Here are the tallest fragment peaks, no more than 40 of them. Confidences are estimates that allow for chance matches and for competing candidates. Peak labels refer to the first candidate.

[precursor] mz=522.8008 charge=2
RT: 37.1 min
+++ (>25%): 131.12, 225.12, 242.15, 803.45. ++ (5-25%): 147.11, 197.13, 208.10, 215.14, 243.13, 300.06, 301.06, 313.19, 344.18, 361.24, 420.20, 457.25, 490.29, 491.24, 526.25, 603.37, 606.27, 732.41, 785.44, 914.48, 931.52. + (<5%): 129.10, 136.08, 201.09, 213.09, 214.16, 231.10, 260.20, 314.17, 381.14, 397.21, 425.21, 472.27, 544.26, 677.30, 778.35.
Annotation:
147.11	y1 +K
260.20	y2 +L
361.24	y3 +T
490.29	y4 +E
603.37	y5 +I
732.41	y6 +E
803.45	y7 +A
931.52	y8 +Q
242.15	b2 +LQ
313.19	b3 +A
129.10	y1-H2O
472.27	y4-H2O
785.44	y7-H2O
914.48	y8-NH3
457.25	y8-H2O²⁺
225.12	b2-NH3
425.21	b4-NH3
214.16	a2
197.13	TL-H2O internal
201.09	AE internal
213.09	ET-H2O internal
215.14	TL internal
231.10	ET internal
314.17	AEI internal
344.18	IET internal
Interpretation: LQAEIETLK (confident, 99%)
Bond coverage: 8 of 8
Stretches of unproven order: none
Likely co-fragmented peptide: ELEDATETADAMNR (3+, m/z 522.56): b2 243.13, y3 420.20, y4 491.24, y5 606.27, y6 677.30, y7 778.35

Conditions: Sample source (organism): Canis lupus familiaris. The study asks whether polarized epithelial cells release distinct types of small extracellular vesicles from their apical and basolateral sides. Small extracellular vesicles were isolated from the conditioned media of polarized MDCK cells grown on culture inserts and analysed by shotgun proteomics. Sample details: strain: MDCK; material: small extracellular vesicles (100,000 g pellet) from conditioned medium; medium: culture medium without fetal bovine serum. The protease here was trypsin. The spectra were recorded on Q Exactive.